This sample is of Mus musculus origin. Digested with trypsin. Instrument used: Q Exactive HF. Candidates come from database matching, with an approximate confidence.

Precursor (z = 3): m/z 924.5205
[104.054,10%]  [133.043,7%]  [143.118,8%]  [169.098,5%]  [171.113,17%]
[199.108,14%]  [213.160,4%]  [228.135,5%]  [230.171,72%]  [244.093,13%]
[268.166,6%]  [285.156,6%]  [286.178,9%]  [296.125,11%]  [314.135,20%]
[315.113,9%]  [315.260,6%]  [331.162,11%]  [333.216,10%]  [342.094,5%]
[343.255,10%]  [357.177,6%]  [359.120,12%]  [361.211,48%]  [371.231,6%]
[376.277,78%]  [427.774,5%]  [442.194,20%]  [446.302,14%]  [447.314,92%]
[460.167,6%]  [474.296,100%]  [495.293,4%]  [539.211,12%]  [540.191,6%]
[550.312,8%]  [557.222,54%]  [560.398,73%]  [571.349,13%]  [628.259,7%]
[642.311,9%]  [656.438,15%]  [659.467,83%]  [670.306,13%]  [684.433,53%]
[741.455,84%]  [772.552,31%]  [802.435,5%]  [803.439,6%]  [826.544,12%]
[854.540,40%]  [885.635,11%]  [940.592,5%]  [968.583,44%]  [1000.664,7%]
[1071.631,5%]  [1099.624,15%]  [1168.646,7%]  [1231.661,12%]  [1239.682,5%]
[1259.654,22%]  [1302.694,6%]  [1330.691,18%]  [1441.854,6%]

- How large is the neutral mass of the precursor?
  The m/z less the proton mass (1.00728), all multiplied by 3, is 2770.540 Da.

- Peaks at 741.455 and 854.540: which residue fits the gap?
  The interval measures 113.085 and matches leucine or isoleucine (L/I), residue mass 113.084.

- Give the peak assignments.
  104.054 → imm. M
133.043 → imm. C(cam)
143.118 → internal IG-CO
169.098 → internal AP
171.113 → internal IG
199.108 → internal PT
213.160 → internal IV
228.135 → internal LN
230.171 → tag ion
244.093 → internal DQ
268.166 → internal PIG
285.156 → internal GLN
296.125 → internal PTD-H2O
314.135 → internal PTD
333.216 → a1
357.177 → internal QDL
359.120 → internal DQD
361.211 → b1
376.277 → y1
442.194 → internal PTDQ
446.302 → a2
447.314 → y2
460.167 → internal MC(+57.02)AP
474.296 → b2
495.293 → internal PIGLN
557.222 → internal PTDQD
560.398 → y3
571.349 → b3
656.438 → a4
659.467 → y4
670.306 → internal PTDQDL
684.433 → b4
741.455 → b5
772.552 → y5
826.544 → a6
854.540 → b6
885.635 → y6
940.592 → a7
968.583 → b7
1000.664 → y7
1071.631 → a8
1099.624 → b8
1231.661 → a9
1259.654 → b9
1302.694 → a10
1330.691 → b10
1441.854 → y11

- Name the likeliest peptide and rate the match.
  (+229.16)-MLPIGLNMC(+57.02)APTDQDLIVLAK(+229.16) (near certain, 99%)